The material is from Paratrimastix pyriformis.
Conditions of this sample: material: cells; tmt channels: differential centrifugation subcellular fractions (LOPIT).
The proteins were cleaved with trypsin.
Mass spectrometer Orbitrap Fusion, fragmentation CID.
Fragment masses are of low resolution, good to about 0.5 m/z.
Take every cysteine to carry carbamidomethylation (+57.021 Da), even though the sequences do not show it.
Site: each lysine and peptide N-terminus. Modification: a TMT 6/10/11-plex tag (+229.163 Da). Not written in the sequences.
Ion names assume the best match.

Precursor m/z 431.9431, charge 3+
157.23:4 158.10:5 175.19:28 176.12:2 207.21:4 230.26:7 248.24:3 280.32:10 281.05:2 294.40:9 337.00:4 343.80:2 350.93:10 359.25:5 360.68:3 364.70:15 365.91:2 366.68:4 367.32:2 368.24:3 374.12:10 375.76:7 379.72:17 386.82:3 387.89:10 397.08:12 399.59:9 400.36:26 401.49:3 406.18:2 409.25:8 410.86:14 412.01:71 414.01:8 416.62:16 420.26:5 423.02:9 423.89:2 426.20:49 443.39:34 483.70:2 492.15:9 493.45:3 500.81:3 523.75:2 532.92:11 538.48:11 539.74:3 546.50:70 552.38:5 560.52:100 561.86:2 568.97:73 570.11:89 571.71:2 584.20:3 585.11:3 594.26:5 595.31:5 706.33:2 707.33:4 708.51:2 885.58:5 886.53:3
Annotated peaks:
m/z 158.10: y1-NH3
m/z 175.19: y1
m/z 294.40: b1(2+)
m/z 350.93: b2(2+)
m/z 374.12: b6(3+)
m/z 379.72: b3(2+)
m/z 409.25: y3
m/z 426.20: precursor-H2O(3+)
m/z 443.39: b4(2+)
m/z 492.15: b5(2+)
m/z 560.52: b6(2+)
m/z 594.26: y5
m/z 707.33: y6
m/z 708.51: y6 M+1
m/z 885.58: b4
m/z 886.53: b4 M+1
Ranking:
- KLGQPHR | very high, 99%
Elemental formula: C52[13C]8H102N16[15N]2O13
Monoisotopic mass: 1292.8083 Da
Precursor error: -0.6 ppm
Share of listed intensity explained: 35%
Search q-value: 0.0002
Species: Paratrimastix pyriformis
Precursor neutral mass: 1292.807 Da
Order taken from the database: none